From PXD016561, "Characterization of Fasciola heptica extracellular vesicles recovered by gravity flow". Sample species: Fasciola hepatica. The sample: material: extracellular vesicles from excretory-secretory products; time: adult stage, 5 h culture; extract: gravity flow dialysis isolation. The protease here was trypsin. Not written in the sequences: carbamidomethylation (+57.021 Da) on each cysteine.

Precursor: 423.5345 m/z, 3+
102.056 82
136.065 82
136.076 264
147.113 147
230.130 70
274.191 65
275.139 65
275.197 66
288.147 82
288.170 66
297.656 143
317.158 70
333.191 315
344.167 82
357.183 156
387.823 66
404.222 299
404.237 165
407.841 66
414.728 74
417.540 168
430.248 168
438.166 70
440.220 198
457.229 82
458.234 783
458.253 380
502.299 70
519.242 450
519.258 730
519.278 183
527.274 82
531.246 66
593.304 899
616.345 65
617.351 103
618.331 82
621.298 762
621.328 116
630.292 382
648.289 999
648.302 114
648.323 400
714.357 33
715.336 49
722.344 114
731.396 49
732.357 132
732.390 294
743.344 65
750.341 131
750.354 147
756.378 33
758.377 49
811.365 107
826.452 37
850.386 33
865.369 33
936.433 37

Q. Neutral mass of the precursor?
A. The expression (m/z − 1.00728) × 3 evaluates to 1267.582 Da.

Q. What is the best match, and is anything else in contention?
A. ARETYEDAWK
How sure: confident

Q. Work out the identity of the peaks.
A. 102.056 [imm E], 136.076 [imm Y], 147.113 [y1], 333.191 [y2], 357.183 [b3], 404.222 [y3], 440.220 [b4-H2O], 458.234 [b4], 519.258 [y4], 593.304 [a5], 621.298 [b5], 630.292 [y5-H2O], 648.302 [y5], 722.344 [a6], 750.341 [b6], 811.365 [y6], 865.369 [b7]

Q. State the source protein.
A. Programmed cell death 6-interacting protein (D915_006038, A0A4E0RX62), residues 149 to 158.

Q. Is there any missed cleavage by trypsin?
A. 1 (after R2).

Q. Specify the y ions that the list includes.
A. y1, y2, y3, y4, y5 and y6.